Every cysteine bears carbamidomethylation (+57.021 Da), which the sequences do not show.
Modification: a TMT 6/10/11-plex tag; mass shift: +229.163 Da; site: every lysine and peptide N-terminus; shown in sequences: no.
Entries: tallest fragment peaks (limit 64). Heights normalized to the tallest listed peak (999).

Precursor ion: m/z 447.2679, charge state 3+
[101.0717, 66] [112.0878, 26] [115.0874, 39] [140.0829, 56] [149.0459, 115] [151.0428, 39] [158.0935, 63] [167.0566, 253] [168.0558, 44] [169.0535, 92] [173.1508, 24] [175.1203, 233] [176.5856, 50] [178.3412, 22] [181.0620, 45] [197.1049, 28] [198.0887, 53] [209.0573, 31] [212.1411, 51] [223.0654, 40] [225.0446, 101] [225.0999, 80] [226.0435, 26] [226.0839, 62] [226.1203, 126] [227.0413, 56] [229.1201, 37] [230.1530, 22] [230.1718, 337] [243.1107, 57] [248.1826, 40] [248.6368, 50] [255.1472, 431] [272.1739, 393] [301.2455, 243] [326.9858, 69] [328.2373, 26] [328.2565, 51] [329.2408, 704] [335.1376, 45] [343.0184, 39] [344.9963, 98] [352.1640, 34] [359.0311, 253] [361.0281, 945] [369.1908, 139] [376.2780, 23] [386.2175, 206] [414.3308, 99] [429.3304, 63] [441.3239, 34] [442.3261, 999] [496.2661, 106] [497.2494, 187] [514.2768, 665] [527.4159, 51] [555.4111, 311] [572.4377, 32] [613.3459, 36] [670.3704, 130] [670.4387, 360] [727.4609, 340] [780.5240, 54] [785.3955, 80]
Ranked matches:
1. VLLDGVQNPR, probability 99%
Theoretical neutral mass: 1338.7822 Da; Precursor mass error: -0.3 ppm; Intensity explained: 66%; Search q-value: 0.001
Ion assignments: 442.33 b2 | 329.24 b1 | 514.28 y4 | 255.15 y2-NH3 | 272.17 y2 | 670.44 b4 | 727.46 b5 | 230.17 intact tag | 555.41 b3 | 301.25 a1 | 175.12 y1 | 386.22 y3 | 497.25 y4-NH3 | 369.19 y3-NH3 | 670.37 y6 | 496.27 y4-H2O | 414.33 a2 | 785.40 y7 | 101.07 immonium Q | 158.09 y1-NH3 | 243.11 internal-QN | 527.42 a3 | 229.12 internal-LD | 613.35 y5 | 112.09 immonium R-NH3

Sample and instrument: Species in the dataset: Homo sapiens and Rattus norvegicus. Digestion of the proteins employed trypsin. Fragmentation: HCD; instrument: Orbitrap Fusion Lumos.